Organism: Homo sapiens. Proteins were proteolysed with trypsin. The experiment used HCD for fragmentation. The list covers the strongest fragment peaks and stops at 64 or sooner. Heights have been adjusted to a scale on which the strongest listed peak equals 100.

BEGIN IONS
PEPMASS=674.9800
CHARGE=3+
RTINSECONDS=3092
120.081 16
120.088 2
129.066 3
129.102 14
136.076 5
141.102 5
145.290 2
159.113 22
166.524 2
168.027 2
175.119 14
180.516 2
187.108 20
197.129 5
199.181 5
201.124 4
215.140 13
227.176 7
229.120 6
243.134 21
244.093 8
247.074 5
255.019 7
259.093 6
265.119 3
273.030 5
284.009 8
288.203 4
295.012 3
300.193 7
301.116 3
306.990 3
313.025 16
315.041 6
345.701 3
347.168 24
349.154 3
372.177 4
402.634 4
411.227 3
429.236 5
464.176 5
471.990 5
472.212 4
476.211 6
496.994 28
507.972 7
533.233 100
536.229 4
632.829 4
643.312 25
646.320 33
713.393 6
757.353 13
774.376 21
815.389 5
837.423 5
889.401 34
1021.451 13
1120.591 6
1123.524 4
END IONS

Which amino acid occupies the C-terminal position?
It is arginine (R).

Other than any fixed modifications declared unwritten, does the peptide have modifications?
The answer is no.

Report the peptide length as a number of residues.
18 residues long.

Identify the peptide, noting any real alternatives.
1. SVLEEYGQDLDQLGEGDR, 0.99

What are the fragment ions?
136.08 [immonium Y]; 159.11 [a2]; 175.12 [y1]; 187.11 [b2]; 201.12 [internal DL-28]; 215.14 [internal LE-28]; 229.12 [internal DL]; 243.13 [internal LE]; 244.09 [internal QD]; 259.09 [internal EE]; 300.19 [b3]; 301.12 [internal GQD]; 347.17 [y3]; 349.15 [internal YGQ]; 372.18 [internal LEE]; 411.23 [b4-18]; 429.24 [b4]; 464.18 [internal YGQD]; 476.21 [y4]; 533.23 [y5]; 646.32 [y6]; 757.35 [y7-17]; 774.38 [y7]; 889.40 [y8]; 1021.45 [b9]

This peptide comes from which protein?
Neuralized-like protein 4 (NEURL4, Q96JN8), residues 141 to 158.

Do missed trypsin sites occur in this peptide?
Missed sites: 0.